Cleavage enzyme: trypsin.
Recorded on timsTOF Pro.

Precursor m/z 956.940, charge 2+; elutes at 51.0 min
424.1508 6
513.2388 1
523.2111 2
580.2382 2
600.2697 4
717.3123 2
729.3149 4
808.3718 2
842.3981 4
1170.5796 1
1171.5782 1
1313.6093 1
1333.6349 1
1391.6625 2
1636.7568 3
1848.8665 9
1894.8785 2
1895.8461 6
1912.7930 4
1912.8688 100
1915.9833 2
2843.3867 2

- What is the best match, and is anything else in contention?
  FEM(+15.99)VGYNTLLESHNDK (prob. 99%)

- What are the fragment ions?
  1912.87 (prec), 424.15 (b(3)), 842.40 (y(7)), 729.31 (y(6)), 600.27 (y(5)), 1636.76 (y(14)), 580.24 (b(5)), 1171.58 (y(10) iso1), 513.24 (y(4)), 1170.58 (y(10)), 1333.63 (y(11)), 1313.61 (b(11))